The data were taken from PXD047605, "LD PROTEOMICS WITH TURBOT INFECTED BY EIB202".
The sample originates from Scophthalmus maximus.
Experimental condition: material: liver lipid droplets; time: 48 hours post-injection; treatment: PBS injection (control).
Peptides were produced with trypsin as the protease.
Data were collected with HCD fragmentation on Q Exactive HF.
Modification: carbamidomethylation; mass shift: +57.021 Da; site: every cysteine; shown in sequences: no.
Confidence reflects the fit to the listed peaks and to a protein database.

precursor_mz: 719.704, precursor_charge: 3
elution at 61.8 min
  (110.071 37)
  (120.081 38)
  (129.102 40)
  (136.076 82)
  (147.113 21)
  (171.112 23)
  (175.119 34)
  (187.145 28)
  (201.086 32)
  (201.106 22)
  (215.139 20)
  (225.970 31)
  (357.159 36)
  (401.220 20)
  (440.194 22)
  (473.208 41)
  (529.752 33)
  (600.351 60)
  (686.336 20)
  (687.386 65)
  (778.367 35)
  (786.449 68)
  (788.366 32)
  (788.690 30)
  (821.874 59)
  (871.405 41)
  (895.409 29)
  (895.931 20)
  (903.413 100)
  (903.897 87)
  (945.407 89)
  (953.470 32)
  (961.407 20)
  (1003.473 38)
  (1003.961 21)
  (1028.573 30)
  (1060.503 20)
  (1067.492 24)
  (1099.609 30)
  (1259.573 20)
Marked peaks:
110.071  imm H
129.102  y1-H2O
136.076  imm Y
147.113  y1
473.208  b9(2+)
529.752  b10(2+)
600.351  y5
686.336  b13(2+)
687.386  y6
786.449  y7
945.407  b9
1028.573  y9
1099.609  y10
Shortlist:
1) SGIHSGDYQLAEIVSPGLWK	90%
PTMs: none | Theoretical neutral mass: 2156.0902 Da | Explained intensity: 40% | Bonds covered: 7 of 19 | Neutral mass: 2156.090 Da